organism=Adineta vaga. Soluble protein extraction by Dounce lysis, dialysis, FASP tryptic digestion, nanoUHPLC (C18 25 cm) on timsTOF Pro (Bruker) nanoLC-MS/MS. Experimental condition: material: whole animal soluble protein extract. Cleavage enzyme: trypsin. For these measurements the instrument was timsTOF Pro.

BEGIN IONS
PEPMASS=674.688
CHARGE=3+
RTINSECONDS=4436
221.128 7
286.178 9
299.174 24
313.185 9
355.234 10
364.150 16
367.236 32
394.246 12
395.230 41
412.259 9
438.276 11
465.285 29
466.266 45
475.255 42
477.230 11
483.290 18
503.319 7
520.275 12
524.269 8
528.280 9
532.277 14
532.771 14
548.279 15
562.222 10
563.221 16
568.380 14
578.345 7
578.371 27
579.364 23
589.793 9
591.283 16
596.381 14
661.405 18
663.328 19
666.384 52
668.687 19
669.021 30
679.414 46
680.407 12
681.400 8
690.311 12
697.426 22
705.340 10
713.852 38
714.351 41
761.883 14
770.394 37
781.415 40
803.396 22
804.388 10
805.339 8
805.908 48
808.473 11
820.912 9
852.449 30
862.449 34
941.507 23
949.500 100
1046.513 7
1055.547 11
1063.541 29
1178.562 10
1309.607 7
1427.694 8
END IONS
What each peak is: 503.319 = y4, 666.384 = y5, 781.415 = y6, 852.449 = y7, 949.500 = y8, 475.255 = y8(2+), 1063.541 = y9, 532.277 = y9(2+), 1178.562 = y10, 589.793 = y10(2+), 663.328 = y11(2+), 713.852 = y12(2+), 770.394 = y13(2+), 805.908 = y14(2+), 862.449 = y15(2+), 299.174 = b3, 412.259 = b4, 483.290 = b5, 596.381 = b6, 697.426 = b7, 1046.513 = y9-17, 705.340 = y12-17(2+), 761.883 = y13-17(2+), 394.246 = b4-18, 395.230 = b4-17, 465.285 = b5-18, 466.266 = b5-17, 578.371 = b6-18, 679.414 = b7-18, 680.407 = b7-17, 941.507 = b9-18, 1055.547 = b10-18, 568.380 = a6, 668.687 = p-18(3+), 669.021 = p-17(3+), 286.178 = internal-ALT, 355.234 = internal-GLLA, 364.150 = internal-TFD, 520.275 = internal-YDKI, 690.311 = internal-PADYDK, 714.351 = y12(2+)+i
What it could be: {"QGLLALTFDNPADYDKIK": "99%"}
Modified residues: none
Formula: C92H144N22O29
Monoisotopic mass: 2021.0470 Da
Explained intensity: 78%
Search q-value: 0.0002
Precursor neutral mass: 2021.042 Da
Stretches of unproven order: Q1-L3, D15-K18